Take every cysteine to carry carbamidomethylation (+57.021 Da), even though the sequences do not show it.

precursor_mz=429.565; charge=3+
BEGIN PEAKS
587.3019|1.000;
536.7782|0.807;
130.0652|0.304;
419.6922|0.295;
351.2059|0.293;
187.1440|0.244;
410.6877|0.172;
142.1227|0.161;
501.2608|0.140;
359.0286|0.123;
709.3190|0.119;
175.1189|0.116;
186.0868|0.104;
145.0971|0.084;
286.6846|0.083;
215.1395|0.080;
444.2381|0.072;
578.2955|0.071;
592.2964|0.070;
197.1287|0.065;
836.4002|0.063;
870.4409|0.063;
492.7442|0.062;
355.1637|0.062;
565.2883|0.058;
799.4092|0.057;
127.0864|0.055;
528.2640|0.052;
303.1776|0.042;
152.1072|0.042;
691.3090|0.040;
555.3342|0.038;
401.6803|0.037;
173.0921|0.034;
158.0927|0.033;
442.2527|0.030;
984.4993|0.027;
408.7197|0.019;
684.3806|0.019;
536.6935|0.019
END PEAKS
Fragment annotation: {"y1": 175.12, "y2": 303.18, "y4^2+": 286.68, "y5^2+": 351.21, "y6^2+": 408.72, "y7^2+": 444.24, "y8^2+": 501.26, "y9^2+": 536.78, "y10^2+": 587.30, "b2": 215.14, "y1-NH3": 158.09, "y3-NH3": 442.25, "y4-NH3": 555.33, "y5-NH3": 684.38, "y6-NH3": 799.41, "y7-NH3": 870.44, "y8-NH3^2+": 492.74, "y9-NH3^2+": 528.26, "y10-H2O^2+": 578.30, "b2-H2O": 197.13, "a2": 187.14, "TA-CO internal": 145.10, "TA internal": 173.09, "AN internal": 186.09}
Rank 1: ITANADELRQR, secure
Modifications: none; Molecular formula: C52H91N19O19; Calculated mass: 1285.6739 Da; Cleavages seen: 9 of 10; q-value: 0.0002; Source protein: Apolipoprotein A-IV (APOA4, M3W955); Residues: 256-266; Observed mass: 1285.673 Da; Order taken from the database: L8-R9

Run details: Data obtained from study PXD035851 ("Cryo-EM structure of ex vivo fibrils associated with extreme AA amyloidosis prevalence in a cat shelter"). The origin of the sample is Felis catus. Kidney amyloid fibrils extracted by collagenase digestion, Tris-EDTA homogenisation and water extraction; urea/DTT solubilised, alkylated, trypsin digested, C18 cleanup; nanoLC C18 70 min gradient, Q Exactive positive mode, top-10 HCD DDA. Sample conditions: strain: domestic short hair; material: kidney; health: AA amyloidosis with renal failure; setting: animal shelter. The proteins had been digested by trypsin. Measured on Q Exactive (HCD).